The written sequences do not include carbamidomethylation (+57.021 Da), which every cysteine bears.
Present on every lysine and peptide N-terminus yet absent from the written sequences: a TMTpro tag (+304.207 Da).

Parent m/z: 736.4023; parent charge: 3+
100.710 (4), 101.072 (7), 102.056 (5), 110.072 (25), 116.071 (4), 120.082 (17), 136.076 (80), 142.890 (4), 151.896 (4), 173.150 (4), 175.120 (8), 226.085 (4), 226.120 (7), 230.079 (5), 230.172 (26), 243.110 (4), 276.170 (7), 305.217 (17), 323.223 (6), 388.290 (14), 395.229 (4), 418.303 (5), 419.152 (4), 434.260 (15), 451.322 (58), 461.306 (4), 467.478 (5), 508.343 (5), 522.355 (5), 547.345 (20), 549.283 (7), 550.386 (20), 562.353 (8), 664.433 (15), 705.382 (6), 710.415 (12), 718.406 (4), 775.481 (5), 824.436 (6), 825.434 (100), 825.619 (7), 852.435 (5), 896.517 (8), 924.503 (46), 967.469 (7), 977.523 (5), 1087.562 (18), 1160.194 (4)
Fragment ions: y1 451.322; y2 550.386; y3 664.433; b1 434.260; b2 547.345; b3 710.415; b4 825.434; b5 924.503; b6 1087.562; internal DN 230.079; internal NQ 243.110; immonium Q 101.072; immonium E 102.056; immonium Y 136.076; tag ion 305.217
Likeliest peptide: ELYDVYVDNQNVK - confident, 99%
PTMs: only the fixed ones; Elemental formula: C87[13C]14H157N19[15N]4O31; Theoretical neutral mass: 2206.1767 Da; Intensity explained: 64%; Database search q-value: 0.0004; From protein: DENN domain-containing protein 11 (Dennd11, Q3UHG7); Position in protein: 329-341; Measured neutral mass: 2206.185 Da; Stretches of unproven order: V7-Q10

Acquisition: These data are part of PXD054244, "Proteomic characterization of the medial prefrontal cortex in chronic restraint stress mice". In terms of species, the sample is from Mus musculus. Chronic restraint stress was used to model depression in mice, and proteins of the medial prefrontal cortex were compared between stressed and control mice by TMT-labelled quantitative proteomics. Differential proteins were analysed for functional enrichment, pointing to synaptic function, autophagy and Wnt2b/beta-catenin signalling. Sample conditions: material: medial prefrontal cortex. The enzyme used for digestion was trypsin. Instrument used: Orbitrap Fusion Lumos.